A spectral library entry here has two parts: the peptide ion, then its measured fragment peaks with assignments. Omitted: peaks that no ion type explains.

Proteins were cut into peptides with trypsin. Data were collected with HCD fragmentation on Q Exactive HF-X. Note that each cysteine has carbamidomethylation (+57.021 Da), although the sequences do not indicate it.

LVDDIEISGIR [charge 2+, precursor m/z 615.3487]
-----
[143.120,19] (internal GI-28)
[171.115,10] (internal GI)
[175.121,8] (y1)
[183.116,2] (internal IS-18)
[185.168,100] (a2)
[187.110,2] (internal VD-28)
[201.127,4] (internal IS)
[213.163,35] (b2)
[215.105,3] (internal VD)
[215.142,7] (internal IE-28)
[231.065,2] (internal DD)
[243.137,8] (internal IE)
[310.180,7] (b3-18)
[328.192,7] (b3)
[330.134,6] (internal VDD)
[345.229,6] (y3)
[358.166,2] (internal DIE)
[415.237,5] (y4-17)
[425.211,2] (b4-18)
[432.264,13] (y4)
[443.220,14] (b4)
[473.194,4] (internal DDIE)
[545.348,20] (y5)
[674.393,40] (y6)
[787.478,19] (y7)
[902.506,19] (y8)
[999.529,3] (y9-18)
[1000.512,2] (y9-17)
[1017.535,94] (y9)
[1116.608,10] (y10)
-----
Probability: 99%

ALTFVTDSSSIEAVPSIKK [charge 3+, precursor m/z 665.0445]
-----
[102.057,5] (E immonium)
[120.083,17] (F immonium)
[129.104,15] (y1-18)
[130.088,5] (y1-17)
[147.115,12] (y1)
[157.136,90] (a2)
[171.115,4] (internal AV)
[173.094,4] (internal EA-28)
[173.131,7] (internal VT-28)
[185.131,53] (b2)
[201.091,8] (internal EA)
[201.126,13] (internal VT)
[215.142,6] (internal LT)
[217.085,5] (internal TD)
[219.153,12] (internal FV-28)
[221.132,45] (internal TF-28)
[231.117,3] (internal TF-18)
[243.138,4] (internal IE)
[247.148,7] (internal FV)
[249.127,39] (internal TF)
[268.169,20] (b3-18)
[275.212,15] (y2)
[280.169,4] (internal PSI-18)
[286.180,22] (b3)
[286.695,3] (y5(2+))
[298.181,5] (internal PSI)
[304.120,4] (internal TDS)
[316.155,3] (internal VTD)
[348.198,12] (internal TFV)
[388.299,3] (y3)
[415.240,9] (b4-18)
[426.278,11] (internal PSIK)
[427.269,4] (y8-18(2+))
[433.250,3] (b4)
[475.330,5] (y4)
[484.299,6] (y9-17(2+))
[514.312,5] (b5-18)
[554.376,4] (y5-18)
[572.385,100] (y5)
[623.368,6] (y12(2+))
[671.455,17] (y6)
[680.879,6] (y13(2+))
[722.397,5] (y14-18(2+))
[731.404,30] (y14(2+))
[742.493,27] (y7)
[771.934,4] (y15-18(2+))
[780.939,24] (y15(2+))
[853.531,4] (y8-18)
[854.479,10] (y16(2+))
[871.537,41] (y8)
[905.000,11] (y17(2+))
[984.621,11] (y9)
[991.489,5] (b10-18)
[1071.657,11] (y10)
[1158.689,9] (y11)
[1245.722,9] (y12)
[1360.750,7] (y13)
[1461.801,10] (y14)
-----
Probability: 99%